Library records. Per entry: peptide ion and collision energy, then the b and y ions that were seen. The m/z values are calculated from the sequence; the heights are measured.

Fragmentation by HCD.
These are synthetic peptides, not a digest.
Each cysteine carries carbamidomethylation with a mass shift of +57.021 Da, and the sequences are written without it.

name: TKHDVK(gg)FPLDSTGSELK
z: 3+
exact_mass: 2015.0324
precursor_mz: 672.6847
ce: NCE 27
mass_to_charge: [147.113,230.150,260.197,367.209,389.239,412.225,482.236,485.759,523.772,533.293,534.285,581.304,590.827,597.306,634.341,648.341,691.857,718.375,721.373,742.381,823.442,836.400,878.929,893.952,935.471,949.484,970.510,1046.536,1193.605]
i: [17,17,24,3,3,12,8,64,80,15,25,14,31,19,53,19,4,6,36,7,26,91,8,35,6,30,53,100,12]
label: ["y1","b2","y2","b3","y3","b6^2+","b4","b7^2+","y10^2+","y5","b8^2+","b5","b9^2+","y11^2+","y6","b10^2+","b11^2+","y12^2+","y7","b12^2+","b6","y8","b15^2+","y15^2+","b16^2+","y9","b7","y10","y11"]

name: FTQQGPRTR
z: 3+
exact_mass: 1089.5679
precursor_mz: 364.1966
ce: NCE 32
mass_to_charge: [175.119,276.167,293.675,357.704,421.733,472.257,586.342,714.401]
i: [44,11,12,18,42,100,11,8]
label: ["y1","y2","y5^2+","y6^2+","y7^2+","y8^2+","y5","y6"]

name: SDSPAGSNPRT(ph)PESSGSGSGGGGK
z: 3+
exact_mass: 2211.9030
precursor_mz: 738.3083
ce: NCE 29
mass_to_charge: [147.113,203.066,290.098,318.177,375.199,387.151,458.188,515.210,519.252,532.236,606.284,663.306,688.778,749.320,750.338,806.342,837.370,849.858,878.368,913.887,948.374,962.413,966.412,1005.929,1063.465]
i: [2,33,21,2,5,5,7,2,5,17,5,12,2,76,14,29,26,26,100,93,5,88,2,24,36]
label: ["y1","b2","b3","y4","y5","b4","b5","b6","y7","y13^2+","y8","y9","b13^2+","y16^2+","y10","y17^2+","y11","y18^2+","y19^2+","y20^2+","b20^2+","y21^2+","y12","y22^2+","y13"]

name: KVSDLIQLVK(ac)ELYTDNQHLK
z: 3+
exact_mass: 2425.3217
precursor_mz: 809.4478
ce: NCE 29
mass_to_charge: [147.113,228.171,260.197,272.160,320.182,392.732,397.256,428.220,430.230,449.274,509.751,525.314,543.314,566.293,583.861,630.815,639.357,648.382,656.398,704.924,715.867,754.384,765.402,784.456,786.456,855.432,885.973,897.540,942.515,996.609,999.057,1018.495,1084.073,1100.086,1131.579,1149.621,1166.714,1260.622,1295.757,1408.841,1430.727,1529.796]
i: [14,6,10,5,2,10,16,9,8,6,18,6,15,7,14,3,28,21,32,2,19,31,8,39,2,84,5,48,2,62,2,100,5,10,43,3,13,44,20,9,29,2]
label: ["y1","b2","y2","b5^2+","y5^2+","b7^2+","y3","y7^2+","b4","b8^2+","y8^2+","y4","b5","y9^2+","b10^2+","y10^2+","y5","b11^2+","b6","b12^2+","y11^2+","y6","y12^2+","b7","b13^2+","y7","y14^2+","b8","y15^2+","b9","y16^2+","y8","b18^2+","y18^2+","y9","y19^2+","b10","y10","b11","b12","y11","y12"]